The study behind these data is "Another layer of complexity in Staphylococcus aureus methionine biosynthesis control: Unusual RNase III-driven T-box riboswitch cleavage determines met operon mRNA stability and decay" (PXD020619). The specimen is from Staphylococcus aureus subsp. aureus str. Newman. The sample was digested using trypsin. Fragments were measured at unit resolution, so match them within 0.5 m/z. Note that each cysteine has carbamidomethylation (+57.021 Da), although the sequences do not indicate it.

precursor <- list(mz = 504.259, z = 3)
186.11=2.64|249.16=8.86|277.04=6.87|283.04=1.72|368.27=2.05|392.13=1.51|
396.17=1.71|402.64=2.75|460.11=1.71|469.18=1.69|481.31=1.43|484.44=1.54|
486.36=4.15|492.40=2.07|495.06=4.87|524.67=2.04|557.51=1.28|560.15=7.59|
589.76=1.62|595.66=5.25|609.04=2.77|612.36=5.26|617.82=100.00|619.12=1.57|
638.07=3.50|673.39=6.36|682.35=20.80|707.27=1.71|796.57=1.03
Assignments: 524.67 is y9(2+), 617.82 is y11(2+), 682.35 is y12(2+), 277.04 is b2, 707.27 is b6, 609.04 is y11-H2O(2+), 249.16 is a2
First choice: FEDAEDIAK(+8)ESLK(+8) (secure)
Formula: C53[13C]12H103N11[15N]4O25 | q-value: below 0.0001 | Protein: Uncharacterized protein (NWMN_1196, A0A0H3KG60) | Organism: Staphylococcus aureus | Order not shown by the fragments: D3-A4, E5-D6, I7-K13